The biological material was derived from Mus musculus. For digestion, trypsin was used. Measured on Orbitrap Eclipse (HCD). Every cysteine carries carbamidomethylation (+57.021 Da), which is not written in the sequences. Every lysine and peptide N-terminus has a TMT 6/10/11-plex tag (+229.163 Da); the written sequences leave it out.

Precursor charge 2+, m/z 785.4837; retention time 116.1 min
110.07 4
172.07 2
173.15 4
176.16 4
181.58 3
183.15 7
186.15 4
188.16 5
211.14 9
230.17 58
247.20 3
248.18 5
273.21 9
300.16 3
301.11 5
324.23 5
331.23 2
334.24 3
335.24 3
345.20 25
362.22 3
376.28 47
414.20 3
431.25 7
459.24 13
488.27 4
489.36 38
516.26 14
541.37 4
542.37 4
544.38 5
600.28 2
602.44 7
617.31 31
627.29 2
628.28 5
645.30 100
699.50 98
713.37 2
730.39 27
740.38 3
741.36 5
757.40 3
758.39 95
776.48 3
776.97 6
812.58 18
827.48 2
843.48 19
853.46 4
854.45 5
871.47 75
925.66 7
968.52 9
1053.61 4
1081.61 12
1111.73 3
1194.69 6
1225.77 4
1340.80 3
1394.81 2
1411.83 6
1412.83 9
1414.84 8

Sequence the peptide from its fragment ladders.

Precursor neutral mass is 1568.953 Da (m/z 785.4837, charge state 2+).

The y series is read from the C-terminus and starts from water plus a proton (19.018):
y1 376.28: +357.26 = K(+229.16)
y2 489.36: +113.08 = L/I
y3 602.44: +113.08 = L/I
y4 699.50: +97.06 = P
y5 812.58: +113.08 = L/I
y6 925.66: +113.08 = L/I
y? 1111.73: +186.07 = a gap that fits W, or A + D, or E + G (order open)
y? 1225.77: +114.04 = N
Between the last y ion and the whole peptide (MH+): 344.19 = D with the terminal +229.16

The b series goes from the N-terminus, and its starting value is a proton (1.007):
b1 345.20: +344.19 = D with the terminal +229.16
b2 459.24: +114.04 = N
b3 516.26: +57.02 = G
b4 645.30: +129.04 = E
b5 758.39: +113.09 = L/I
b6 871.47: +113.08 = L/I
b7 968.52: +97.05 = P
b8 1081.61: +113.09 = L/I
b9 1194.69: +113.08 = L/I
Remaining mass between the last b ion and MH+ - H2O: 357.26 = K(+229.16)

The matched sequence, DNGELLPILK, has a theoretical mass of 1568.954 Da. The mass differences alone cannot distinguish L from I.

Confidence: 99%
Assignments:
645.30 → b4+
699.50 → y4+
758.39 → b5+
871.47 → b6+
230.17 → whole tag
376.28 → y1+
489.36 → y2+
617.31 → a4+
730.39 → a5+
345.20 → b1+
843.48 → a6+
812.58 → y5+
516.26 → b3+
459.24 → b2+
1081.61 → b8+
968.52 → b7+
211.14 → internal LP
183.15 → internal LP-CO
925.66 → y6+
602.44 → y3+
431.25 → a2+
776.97 → p-NH3++
1194.69 → b9+
324.23 → internal LLP
741.36 → b5-NH3+
854.45 → b6-NH3+
628.28 → b4-NH3+
301.11 → internal NGE
1225.77 → y9+
853.46 → b6-H2O+
488.27 → a3+
1053.61 → a8+
740.38 → b5-H2O+
1111.73 → y8+
414.20 → internal NGEL
776.48 → p-H2O++
300.16 → internal GEL
627.29 → b4-H2O+
172.07 → internal NG